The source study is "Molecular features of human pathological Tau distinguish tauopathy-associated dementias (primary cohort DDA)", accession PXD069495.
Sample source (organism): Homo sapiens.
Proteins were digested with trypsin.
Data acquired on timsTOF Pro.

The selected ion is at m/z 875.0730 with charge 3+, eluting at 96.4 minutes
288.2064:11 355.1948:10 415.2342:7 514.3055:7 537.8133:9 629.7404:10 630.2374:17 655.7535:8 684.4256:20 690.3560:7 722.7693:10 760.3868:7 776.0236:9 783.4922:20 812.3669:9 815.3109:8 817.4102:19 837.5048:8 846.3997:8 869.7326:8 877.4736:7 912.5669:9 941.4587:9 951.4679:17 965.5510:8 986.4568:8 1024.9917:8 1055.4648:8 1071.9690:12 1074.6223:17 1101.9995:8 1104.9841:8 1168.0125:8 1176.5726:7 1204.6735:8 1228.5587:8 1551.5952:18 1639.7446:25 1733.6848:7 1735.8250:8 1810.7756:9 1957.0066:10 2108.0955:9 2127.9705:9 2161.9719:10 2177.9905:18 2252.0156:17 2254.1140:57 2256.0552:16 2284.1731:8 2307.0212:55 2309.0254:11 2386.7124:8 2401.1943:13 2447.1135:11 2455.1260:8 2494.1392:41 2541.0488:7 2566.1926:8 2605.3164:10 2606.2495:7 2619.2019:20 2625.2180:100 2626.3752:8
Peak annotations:
  288.2064 y2 +IR
  817.4102 y15++
  2566.1926 y23
  2161.9719 b21
  951.4679 y18-NH3++
Ranking:
#1 GQVYAWGLDSDGQLGLVGSEEC[+71.0371]IR	55%
#2 KTSARDASPTPSTDAEYPANGSGADR at M+1	5%